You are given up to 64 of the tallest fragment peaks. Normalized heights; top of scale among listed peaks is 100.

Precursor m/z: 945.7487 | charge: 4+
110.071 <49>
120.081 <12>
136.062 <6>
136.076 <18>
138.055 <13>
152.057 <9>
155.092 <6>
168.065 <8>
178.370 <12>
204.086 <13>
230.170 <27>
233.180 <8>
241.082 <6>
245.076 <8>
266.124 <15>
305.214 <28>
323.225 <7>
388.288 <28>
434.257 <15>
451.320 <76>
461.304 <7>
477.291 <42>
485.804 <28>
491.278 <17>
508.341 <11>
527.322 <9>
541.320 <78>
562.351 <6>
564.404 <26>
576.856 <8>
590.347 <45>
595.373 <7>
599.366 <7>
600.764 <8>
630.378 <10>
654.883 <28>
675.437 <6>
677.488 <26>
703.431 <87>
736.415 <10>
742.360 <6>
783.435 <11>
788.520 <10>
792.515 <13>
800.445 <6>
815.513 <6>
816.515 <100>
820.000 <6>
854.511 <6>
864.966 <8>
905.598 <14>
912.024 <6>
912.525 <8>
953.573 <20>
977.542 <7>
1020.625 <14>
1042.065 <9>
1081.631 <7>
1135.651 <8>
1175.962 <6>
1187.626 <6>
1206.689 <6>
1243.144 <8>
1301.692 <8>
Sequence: [TMTpro]-GEVLIHQVQYQEMDS[Phospho]K[TMTpro]ADDLDLLK[TMTpro] (98%)
Mods: a TMTpro tag on the N-terminus, phosphorylation on S15, a TMTpro tag on K16 and a TMTpro tag on K24
Chemical formula: C145[13C]21H271N34[15N]6O54PS
Calculated monoisotopic mass: 3778.9674 Da
Intensity explained: 72%
From protein: Scavenger receptor cysteine-rich type 1 protein M130 (Cd163, Q2VLH6)
Residues: 1082-1105
Residues the ladder does not order: G1-E2, V8-Q9, M13-S15
Matched peaks: {"110.071": "H immonium", "136.076": "Y immonium", "266.124": "internal HQ", "305.214": "intact tag", "451.320": "y1", "477.291": "b6^2", "491.278": "b2", "541.320": "b7^2", "562.351": "a3", "564.404": "y2", "590.347": "b3", "654.883": "b9^2", "675.437": "a4", "677.488": "y3", "703.431": "b4", "736.415": "b10^2", "788.520": "a5", "792.515": "y4", "800.445": "b11^2", "816.515": "b5", "820.000": "y9^2", "854.511": "y10-H3PO4^2", "864.966": "b12^2", "905.598": "y5", "912.024": "y11-H3PO4^2", "912.525": "y11-H3PO4^2+i", "953.573": "b6", "977.542": "y12-H3PO4^2", "1020.625": "y6", "1042.065": "y13-H3PO4^2", "1081.631": "b7", "1135.651": "y7", "1187.626": "y15-H3PO4^2", "1206.689": "y8"}

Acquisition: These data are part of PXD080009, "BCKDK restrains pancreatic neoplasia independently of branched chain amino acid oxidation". The sample originates from Mus musculus. The sample: material: pancreas tissue; extract: phosphopeptide enrichment (Fe-NTA). The proteins underwent trypsin digestion. Data were collected with HCD fragmentation on Orbitrap Fusion Lumos.